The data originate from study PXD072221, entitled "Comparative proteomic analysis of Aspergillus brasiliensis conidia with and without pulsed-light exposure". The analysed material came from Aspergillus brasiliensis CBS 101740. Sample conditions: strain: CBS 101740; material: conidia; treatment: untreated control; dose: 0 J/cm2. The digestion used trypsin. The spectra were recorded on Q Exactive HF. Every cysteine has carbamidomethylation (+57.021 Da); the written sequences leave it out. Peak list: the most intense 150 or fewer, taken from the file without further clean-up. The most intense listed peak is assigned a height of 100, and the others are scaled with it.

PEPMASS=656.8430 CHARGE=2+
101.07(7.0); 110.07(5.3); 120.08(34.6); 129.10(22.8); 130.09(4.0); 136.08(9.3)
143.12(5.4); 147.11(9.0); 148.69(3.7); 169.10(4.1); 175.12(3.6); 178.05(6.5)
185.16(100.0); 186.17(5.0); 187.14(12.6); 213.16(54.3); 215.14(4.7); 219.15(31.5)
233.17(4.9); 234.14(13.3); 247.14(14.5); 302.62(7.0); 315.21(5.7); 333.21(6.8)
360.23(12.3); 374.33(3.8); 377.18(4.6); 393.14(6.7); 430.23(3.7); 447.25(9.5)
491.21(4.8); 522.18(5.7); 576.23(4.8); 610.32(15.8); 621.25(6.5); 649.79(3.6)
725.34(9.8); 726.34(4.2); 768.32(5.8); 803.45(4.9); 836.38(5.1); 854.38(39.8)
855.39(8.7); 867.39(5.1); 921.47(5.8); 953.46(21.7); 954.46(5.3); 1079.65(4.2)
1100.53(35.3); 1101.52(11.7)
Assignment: VIFVEDYNVSK
Estimated probability: 99%
Modified residues: none; Molecular formula: C61H93N13O19; Calculated mass: 1311.6711 Da; From protein: Alpha-1,4 glucan phosphorylase (ASPBRDRAFT_671154, A0A1L9UPZ3); Protein positions: 692-702; Organism: Aspergillus brasiliensis; Precursor neutral mass: 1311.671 Da; Order not shown by the fragments: V1-I2
Peak identities:
imm. F 120.08
y1-H2O 129.10
y1-NH3 130.09
imm. Y 136.08
y1 147.11
a2 185.16
a2 iso1 186.17
b2 213.16
internal FV-CO 219.15
y2 234.14
internal FV 247.14
y3-H2O 315.21
y3 333.21
b3 360.23
internal YNV 377.18
internal DYN 393.14
y4-NH3 430.23
y4 447.25
internal FVED 491.21
internal EDYN 522.18
y5 610.32
y6 725.34
y6 iso1 726.34
y7-H2O 836.38
y7 854.38
y7 iso1 855.39
y8 953.46
y8 iso1 954.46
y9 1100.53
y9 iso1 1101.52